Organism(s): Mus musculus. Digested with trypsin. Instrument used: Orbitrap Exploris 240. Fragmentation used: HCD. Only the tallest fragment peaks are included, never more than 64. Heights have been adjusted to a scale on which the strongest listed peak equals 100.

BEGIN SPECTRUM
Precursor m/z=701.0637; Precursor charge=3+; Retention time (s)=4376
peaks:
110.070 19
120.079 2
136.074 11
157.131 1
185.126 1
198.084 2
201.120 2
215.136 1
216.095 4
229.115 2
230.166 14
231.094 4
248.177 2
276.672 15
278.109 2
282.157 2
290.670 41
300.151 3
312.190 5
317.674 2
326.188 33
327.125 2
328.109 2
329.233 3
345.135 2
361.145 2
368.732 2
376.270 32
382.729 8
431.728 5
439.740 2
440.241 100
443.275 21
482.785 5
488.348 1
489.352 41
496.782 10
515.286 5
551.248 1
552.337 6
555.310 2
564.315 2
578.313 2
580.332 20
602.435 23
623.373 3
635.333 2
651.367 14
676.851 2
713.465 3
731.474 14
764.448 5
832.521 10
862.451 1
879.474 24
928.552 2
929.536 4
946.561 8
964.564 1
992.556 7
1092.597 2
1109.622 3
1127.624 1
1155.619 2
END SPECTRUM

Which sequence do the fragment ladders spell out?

Since the precursor at m/z 701.0637 has charge 3+, its neutral mass is 2100.169 Da.

Starting from water plus a proton (19.018), the y series reads from the C-terminus:
y1 376.270: +357.252 = K(+229.16)
y2 489.352: +113.082 = L/I
y3 602.435: +113.083 = L/I
y4 731.474: +129.039 = E
y5 832.521: +101.047 = T
y6 946.561: +114.040 = N
y7 1109.622: +163.061 = Y
Last y -> MH+ (whole peptide): 991.55 = an unread stretch

With a proton (1.007) as the starting point, the b ladder from the N-terminus reads:
b1 329.233: +328.226 = V with the terminal +229.16
b2 443.275: +114.042 = N
b3 580.332: +137.057 = H
b4 651.367: +71.035 = A
b5 764.448: +113.081 = L/I
b6 879.474: +115.026 = D
b7 992.556: +113.082 = L/I
b8 1155.619: +163.063 = Y

Match = (tmt)-VNHALDLYNTEILK(tmt), mass (calc.) = 2100.198 Da. These steps cannot tell L from I.

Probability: 99%
What each peak is: 376.270 y1; 489.352 y2; 602.435 y3; 731.474 y4; 832.521 y5; 946.561 y6; 1109.622 y7; 555.310 y7(2+); 329.233 b1; 443.275 b2; 580.332 b3; 290.670 b3(2+); 651.367 b4; 326.188 b4(2+); 764.448 b5; 382.729 b5(2+); 879.474 b6; 440.241 b6(2+); 992.556 b7; 496.782 b7(2+); 1155.619 b8; 578.313 b8(2+); 635.333 b9(2+); 713.465 y4-H2O; 928.552 y6-H2O; 929.536 y6-NH3; 1092.597 y7-NH3; 282.157 b3-NH3(2+); 317.674 b4-NH3(2+); 862.451 b6-NH3; 431.728 b6-NH3(2+); 676.851 b10-H2O(2+); 552.337 a3; 623.373 a4; 964.564 a7; 1127.624 a8; 157.131 int AL-CO; 185.126 int AL; 198.084 int NT-H2O; 201.120 int LD-CO; 216.095 int NT; 229.115 int LD; 231.094 int TE; 278.109 int YN; 300.151 int ALD; 327.125 int NTE-H2O; 345.135 int NTE; 110.070 H immonium; 136.074 Y immonium; 230.166 tag ion